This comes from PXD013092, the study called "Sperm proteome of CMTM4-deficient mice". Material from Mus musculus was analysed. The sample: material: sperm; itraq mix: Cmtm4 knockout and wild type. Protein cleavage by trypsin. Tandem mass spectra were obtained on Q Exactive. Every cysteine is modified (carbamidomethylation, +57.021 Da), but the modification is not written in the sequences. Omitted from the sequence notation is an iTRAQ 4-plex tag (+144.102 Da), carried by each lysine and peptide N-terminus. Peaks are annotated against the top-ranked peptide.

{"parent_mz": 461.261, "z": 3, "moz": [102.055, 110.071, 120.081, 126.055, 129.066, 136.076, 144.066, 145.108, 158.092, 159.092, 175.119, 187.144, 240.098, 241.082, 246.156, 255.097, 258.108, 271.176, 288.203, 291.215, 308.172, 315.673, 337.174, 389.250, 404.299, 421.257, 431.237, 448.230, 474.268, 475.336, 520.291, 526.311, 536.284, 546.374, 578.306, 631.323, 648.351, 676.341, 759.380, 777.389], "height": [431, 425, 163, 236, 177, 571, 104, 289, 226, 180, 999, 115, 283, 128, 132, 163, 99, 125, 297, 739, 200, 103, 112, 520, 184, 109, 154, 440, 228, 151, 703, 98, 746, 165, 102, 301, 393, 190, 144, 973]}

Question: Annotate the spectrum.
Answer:
110.071 imm. H
136.076 imm. Y
145.108 intact tag
291.215 y(1)
308.172 b(1)
337.174 b(4)++
404.299 y(2)
421.257 b(2)
475.336 y(3)
536.284 b(3)
546.374 y(4)

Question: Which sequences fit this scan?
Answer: YIDHYAAIK [99%]

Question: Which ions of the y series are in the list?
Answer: y1, y2, y3 and y4.

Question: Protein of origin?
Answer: F-box only protein 3 (Fbxo3, Q9DC63), residues 89 to 97.